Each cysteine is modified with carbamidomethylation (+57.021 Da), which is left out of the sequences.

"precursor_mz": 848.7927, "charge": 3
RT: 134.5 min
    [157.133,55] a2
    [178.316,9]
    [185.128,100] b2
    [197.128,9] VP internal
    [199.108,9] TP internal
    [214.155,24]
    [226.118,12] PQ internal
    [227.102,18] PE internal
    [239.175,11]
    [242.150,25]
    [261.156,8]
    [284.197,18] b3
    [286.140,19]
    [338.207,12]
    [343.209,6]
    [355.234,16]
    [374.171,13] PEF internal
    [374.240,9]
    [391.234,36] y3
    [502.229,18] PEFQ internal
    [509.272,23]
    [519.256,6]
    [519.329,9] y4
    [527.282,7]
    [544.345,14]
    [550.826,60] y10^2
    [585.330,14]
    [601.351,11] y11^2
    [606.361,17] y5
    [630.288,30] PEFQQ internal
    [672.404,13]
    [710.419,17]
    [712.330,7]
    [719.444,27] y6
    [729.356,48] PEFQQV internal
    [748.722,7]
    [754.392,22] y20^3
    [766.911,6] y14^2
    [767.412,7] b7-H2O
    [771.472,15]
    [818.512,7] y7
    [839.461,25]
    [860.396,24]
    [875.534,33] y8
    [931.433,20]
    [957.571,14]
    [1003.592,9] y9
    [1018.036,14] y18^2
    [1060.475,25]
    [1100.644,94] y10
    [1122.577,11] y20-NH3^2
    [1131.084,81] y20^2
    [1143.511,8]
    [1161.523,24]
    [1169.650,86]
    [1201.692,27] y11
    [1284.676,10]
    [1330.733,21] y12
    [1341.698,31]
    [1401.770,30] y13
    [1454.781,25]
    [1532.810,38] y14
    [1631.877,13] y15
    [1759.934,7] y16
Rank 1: ALVPEFQQVMAETPQGVLSKPFK - confident
Modified residues: none; Elemental formula: C117H186N28O33S; Monoisotopic mass: 2543.3458 Da; Share of listed intensity explained: 62%; Bond coverage: 17 of 22; Neutral mass: 2543.356 Da
Probable second peptide in the scan: QLLGDPDSVVQGLLNK, charge 2, m/z 848.47; its peaks: b2 242.150, y2 261.156, b3 355.234, y3 374.240, b5 527.282, y5 544.345, y6 672.404, y7 771.472, y9 957.571, y11 1169.650, y12 1284.676, y13 1341.698, y14 1454.781

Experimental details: The proteins underwent trypsin digestion. Fragmented using HCD.